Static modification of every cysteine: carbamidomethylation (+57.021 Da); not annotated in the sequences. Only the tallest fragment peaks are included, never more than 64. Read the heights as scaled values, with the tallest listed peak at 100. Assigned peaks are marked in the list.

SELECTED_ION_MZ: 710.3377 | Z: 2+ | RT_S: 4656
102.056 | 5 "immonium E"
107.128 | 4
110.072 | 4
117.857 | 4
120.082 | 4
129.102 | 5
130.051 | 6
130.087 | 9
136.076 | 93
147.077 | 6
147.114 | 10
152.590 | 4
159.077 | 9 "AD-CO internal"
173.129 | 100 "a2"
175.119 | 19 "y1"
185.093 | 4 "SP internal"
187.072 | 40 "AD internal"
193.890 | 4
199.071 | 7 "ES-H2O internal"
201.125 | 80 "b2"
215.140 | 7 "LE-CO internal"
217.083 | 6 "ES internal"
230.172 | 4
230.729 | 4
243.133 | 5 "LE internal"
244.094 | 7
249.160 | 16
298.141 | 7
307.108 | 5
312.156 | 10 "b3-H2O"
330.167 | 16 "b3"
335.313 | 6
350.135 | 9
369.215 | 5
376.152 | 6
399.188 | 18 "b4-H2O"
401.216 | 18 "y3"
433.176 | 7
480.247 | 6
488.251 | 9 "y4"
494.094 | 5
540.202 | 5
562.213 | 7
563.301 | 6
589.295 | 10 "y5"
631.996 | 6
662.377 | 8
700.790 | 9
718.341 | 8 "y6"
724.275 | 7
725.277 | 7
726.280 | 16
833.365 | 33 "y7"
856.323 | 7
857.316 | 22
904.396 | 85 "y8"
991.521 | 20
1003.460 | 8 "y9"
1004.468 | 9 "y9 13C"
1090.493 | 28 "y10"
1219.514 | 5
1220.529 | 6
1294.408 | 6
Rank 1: SLESVADETSPER
P(correct): 99%
Modified residues: none | Monoisotopic mass: 1418.6525 Da | Precursor error: +5.9 ppm | Intensity explained: 59% | Cleavages seen: 10 of 12 | Protein match: Biotin--protein ligase (HLCS, P50747) | Location: 138-150 | Organism: Homo sapiens | Precursor neutral mass: 1418.661 Da | Order not fixed by the main ion series: S1-L2, P11-E12

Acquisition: The sample analysed here came from Homo sapiens. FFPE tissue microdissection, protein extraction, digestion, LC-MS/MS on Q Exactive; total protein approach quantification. Sample details: material: colorectal tissue, microdissected cells (FFPE); clinical group: cancer. Ions fragmented via HCD.